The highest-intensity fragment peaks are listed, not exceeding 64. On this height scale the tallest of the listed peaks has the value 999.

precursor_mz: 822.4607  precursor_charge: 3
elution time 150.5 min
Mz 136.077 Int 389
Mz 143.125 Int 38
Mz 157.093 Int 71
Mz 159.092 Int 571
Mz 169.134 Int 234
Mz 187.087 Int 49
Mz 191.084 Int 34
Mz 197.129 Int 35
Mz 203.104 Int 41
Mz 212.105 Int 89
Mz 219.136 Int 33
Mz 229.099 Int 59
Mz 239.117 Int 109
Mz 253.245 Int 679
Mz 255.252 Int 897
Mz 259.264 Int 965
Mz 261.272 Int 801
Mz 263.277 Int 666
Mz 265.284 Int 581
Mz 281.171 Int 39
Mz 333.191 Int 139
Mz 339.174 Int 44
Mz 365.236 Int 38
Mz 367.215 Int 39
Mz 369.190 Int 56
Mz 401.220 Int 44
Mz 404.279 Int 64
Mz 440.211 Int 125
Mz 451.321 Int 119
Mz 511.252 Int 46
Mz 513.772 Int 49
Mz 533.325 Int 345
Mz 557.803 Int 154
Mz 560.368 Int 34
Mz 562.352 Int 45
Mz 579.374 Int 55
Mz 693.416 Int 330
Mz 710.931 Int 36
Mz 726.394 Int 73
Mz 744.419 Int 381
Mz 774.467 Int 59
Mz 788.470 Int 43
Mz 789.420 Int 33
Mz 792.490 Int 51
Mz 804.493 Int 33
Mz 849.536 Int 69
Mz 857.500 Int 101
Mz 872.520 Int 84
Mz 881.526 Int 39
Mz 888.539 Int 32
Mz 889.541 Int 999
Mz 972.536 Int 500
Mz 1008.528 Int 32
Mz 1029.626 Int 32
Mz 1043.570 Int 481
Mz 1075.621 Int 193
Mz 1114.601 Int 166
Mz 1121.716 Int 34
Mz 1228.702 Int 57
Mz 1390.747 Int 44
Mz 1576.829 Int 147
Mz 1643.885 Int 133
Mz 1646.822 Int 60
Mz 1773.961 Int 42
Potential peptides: {"(tmtpro)-VEPNLDAALYWPVNQK(tmtpro)": 0.99}
Modifications: a TMTpro tag on the N-terminus and a TMTpro tag on K16
Elemental formula: C102[13C]14H179N23[15N]4O31
Intensity explained: 46%
Bond coverage: 13 of 15
Protein's organism: Cricetulus griseus
Observed mass: 2464.360 Da
What each peak is: 451.321: y1, 579.374: y2, 693.416: y3, 792.490: y4, 889.541: y5, 1075.621: y6, 404.279: b1, 533.325: b2, 744.419: b4, 857.500: b5, 972.536: b6, 1043.570: b7, 1114.601: b8, 1390.747: b10, 1576.829: b11, 562.352: y2-NH3, 872.520: y5-NH3, 169.134: int(PV-CO), 197.129: int(PV), 440.211: int(PNLD), 511.252: int(PNLDA), 136.077: Imm-Y, 159.092: Imm-W

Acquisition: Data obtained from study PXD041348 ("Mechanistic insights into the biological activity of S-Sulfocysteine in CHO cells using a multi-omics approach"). Source species: Cricetulus griseus. The protease here was trypsin. Analysis was carried out on timsTOF Pro.